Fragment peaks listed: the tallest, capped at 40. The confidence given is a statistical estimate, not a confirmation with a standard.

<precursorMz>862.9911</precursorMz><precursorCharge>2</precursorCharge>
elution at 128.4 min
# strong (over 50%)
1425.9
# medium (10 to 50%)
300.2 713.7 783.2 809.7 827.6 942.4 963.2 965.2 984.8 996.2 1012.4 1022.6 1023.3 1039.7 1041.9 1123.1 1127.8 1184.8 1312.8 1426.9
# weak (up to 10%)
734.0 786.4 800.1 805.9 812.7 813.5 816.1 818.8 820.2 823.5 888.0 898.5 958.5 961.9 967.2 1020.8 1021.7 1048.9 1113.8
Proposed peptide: NPLFLQNPIFQIPLA
Confidence: 90%
Molecular formula: C84H129N19O20 | Monoisotopic mass: 1723.9661 Da | Bond coverage: 5 of 14 | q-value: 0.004 | From protein: Lipoprotein (mhp377, Q600S7) | Location: 641-655 | Taxon: Mesomycoplasma hyopneumoniae | Neutral mass: 1723.968 Da | Order taken from the database: N1-Q6, P8-F10, P13-A15
What each peak is:
mz,ion
300.2,y(3)
713.7,b(6)
827.6,b(7)
898.5,y(8)
1020.8,b(9)-17
1184.8,b(10)
1312.8,b(11)
1425.9,b(12)
1426.9,b(12) 13C

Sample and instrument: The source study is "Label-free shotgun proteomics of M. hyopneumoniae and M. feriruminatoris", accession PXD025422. Species in the dataset: Mesomycoplasma hyopneumoniae 232 and Mycoplasma feriruminatoris. Experimental condition: strain: 232; material: cells; medium: Hayflick medium without glucose with 0.5% sodium pyruvate; time: 48 h growth. Proteins were digested with trypsin. Acquired on LTQ Orbitrap Velos with CID. Fragment tolerance: 0.5 m/z.